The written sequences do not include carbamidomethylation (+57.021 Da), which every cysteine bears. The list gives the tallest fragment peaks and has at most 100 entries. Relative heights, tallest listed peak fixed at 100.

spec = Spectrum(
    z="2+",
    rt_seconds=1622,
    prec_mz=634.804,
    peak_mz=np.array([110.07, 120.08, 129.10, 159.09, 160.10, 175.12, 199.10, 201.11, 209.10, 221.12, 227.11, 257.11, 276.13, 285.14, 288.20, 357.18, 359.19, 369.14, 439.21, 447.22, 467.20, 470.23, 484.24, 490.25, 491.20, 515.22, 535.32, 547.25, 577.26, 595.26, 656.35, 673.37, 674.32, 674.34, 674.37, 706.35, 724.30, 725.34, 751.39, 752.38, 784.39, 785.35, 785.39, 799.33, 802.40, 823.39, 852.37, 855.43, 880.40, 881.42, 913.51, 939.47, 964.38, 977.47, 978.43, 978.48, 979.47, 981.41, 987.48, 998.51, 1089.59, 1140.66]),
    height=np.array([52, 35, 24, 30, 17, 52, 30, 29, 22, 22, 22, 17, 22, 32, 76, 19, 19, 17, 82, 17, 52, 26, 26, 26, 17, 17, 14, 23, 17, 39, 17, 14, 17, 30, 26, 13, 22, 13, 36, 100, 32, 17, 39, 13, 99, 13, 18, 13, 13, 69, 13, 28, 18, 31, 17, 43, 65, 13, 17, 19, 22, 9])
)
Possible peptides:
  (pyro)-QAFHQEQELR: 0.99
Share of listed intensity explained: 38% | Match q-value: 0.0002 | Source protein: Coiled-coil domain-containing protein 40 (Ccdc40, Q8BI79) | Observed mass: 1267.593 Da
Fragment annotation:
- 110.07: H immonium
- 120.08: F immonium
- 175.12: y1
- 288.20: y2
- 467.20: b4
- 470.23: y7++
- 491.20: b8++
- 577.26: b5-H2O
- 595.26: b5
- 656.35: y5-H2O
- 674.34: y5
- 724.30: b6
- 784.39: y6-H2O
- 785.39: y6-NH3
- 802.40: y6
- 852.37: b7
- 939.47: y7
- 964.38: b8-NH3
- 981.41: b8

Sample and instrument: Species sampled: Mus musculus. Sample details: material: testis; genotype: PRSS37-EGFP knock-in heterozygous; extract: anti-GFP immunoprecipitation. The digest was prepared with trypsin. The instrument was TripleTOF 5600.